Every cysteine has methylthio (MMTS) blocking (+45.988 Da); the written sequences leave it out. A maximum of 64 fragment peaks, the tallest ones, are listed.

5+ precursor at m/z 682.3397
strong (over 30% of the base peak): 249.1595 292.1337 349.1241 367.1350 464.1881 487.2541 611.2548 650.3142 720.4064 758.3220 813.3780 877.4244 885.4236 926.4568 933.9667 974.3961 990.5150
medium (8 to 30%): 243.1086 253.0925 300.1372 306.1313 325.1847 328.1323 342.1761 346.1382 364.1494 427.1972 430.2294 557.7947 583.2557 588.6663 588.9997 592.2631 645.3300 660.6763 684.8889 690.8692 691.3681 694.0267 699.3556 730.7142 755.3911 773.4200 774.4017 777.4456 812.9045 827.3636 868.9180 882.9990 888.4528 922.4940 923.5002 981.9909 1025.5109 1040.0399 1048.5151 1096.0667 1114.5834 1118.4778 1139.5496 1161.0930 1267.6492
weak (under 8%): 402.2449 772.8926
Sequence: HDNPFFTDLNQVLIEDELKNHDKNELNR
Posterior probability: 99%
Alternative assignments: n/a
Modifications: none
Molecular formula: C148H227N43O50
Bonds covered: 21 of 27
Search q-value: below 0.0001
Source protein: Arrestin-related trafficking adapter 3 (ALY2, P47029)
Position in protein: 849-876
Species: Saccharomyces cerevisiae
Measured neutral mass: 3406.662 Da
Assignments: 243.1086 is internal NQ, 253.0925 is b2, 306.1313 is b5^2, 342.1761 is internal NQV, 346.1382 is internal FTD-18, 349.1241 is b3-18, 364.1494 is internal FTD, 367.1350 is b3, 402.2449 is y3, 464.1881 is b4, 592.2631 is b10-18^2, 611.2548 is b5, 645.3300 is y5, 660.6763 is y16^3, 690.8692 is y11^2, 691.3681 is y11^2 13C, 755.3911 is y12^2, 758.3220 is b6, 773.4200 is y6, 774.4017 is y19^3, 812.9045 is y13^2, 868.9180 is y14-17^2, 877.4244 is y14^2, 888.4528 is y7, 933.9667 is y15^2, 974.3961 is b8, 981.9909 is y16-17^2, 990.5150 is y16^2, 1025.5109 is y8, 1040.0399 is y17^2, 1139.5496 is y9, 1161.0930 is y19^2, 1267.6492 is y10

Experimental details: Sample source (organism): Saccharomyces cerevisiae. Proteolysis: trypsin. Instrument = Q Exactive.